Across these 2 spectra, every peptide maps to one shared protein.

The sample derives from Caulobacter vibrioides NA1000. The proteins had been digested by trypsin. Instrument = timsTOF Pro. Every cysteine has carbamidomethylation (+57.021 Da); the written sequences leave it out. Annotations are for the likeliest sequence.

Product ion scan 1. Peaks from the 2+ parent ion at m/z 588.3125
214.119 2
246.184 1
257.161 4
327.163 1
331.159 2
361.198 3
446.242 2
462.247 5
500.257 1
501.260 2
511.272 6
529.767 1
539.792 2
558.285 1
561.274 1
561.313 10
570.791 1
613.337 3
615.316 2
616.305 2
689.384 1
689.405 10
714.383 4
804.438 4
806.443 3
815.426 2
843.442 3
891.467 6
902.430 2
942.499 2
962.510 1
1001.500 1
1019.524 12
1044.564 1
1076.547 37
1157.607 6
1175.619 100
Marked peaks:
361.198 y(2)
462.247 y(3)
561.313 y(4)
689.405 y(5)
804.438 y(6)
891.467 y(7)
446.242 y(7)++
962.510 y(8)
1019.524 y(9)
1076.547 y(10)
214.119 b(3)
615.316 b(7)
714.383 b(8)
815.426 b(9)
1001.500 b(10)
501.260 b(10)++
529.767 y(10)-H2O++
1175.619 precursor
331.159 internal SDK
ID: VGGASDKVTWR, probability 0.99

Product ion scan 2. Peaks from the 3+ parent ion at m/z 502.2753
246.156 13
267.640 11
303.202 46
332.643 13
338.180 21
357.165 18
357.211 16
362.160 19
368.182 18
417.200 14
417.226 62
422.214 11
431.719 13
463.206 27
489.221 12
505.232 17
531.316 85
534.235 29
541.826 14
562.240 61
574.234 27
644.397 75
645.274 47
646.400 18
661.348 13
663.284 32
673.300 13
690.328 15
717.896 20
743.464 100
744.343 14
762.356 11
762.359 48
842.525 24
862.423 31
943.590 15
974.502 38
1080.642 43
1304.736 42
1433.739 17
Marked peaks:
303.202 y(3)
531.316 y(5)
644.397 y(6)
743.464 y(7)
842.525 y(8)
943.590 y(9)
1080.642 y(10)
1304.736 y(12)
562.240 b(5)
663.284 b(6)
762.356 b(7)
974.502 b(9)
645.274 b(6)-H2O
744.343 b(7)-H2O
422.214 b(8)-H2O++
338.180 internal HTV
362.160 internal SHH
463.206 internal SHHT
ID: AESHHTVVLIDGVK, probability 0.99

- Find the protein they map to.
  Vitamin B12 receptor (CCNA_01826, A0A0H3C7I0).

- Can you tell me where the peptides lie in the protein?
  AESHHTVVLIDGVK (107-120), VGGASDKVTWR (195-205).

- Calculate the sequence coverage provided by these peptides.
  25 of 650 residues (4%).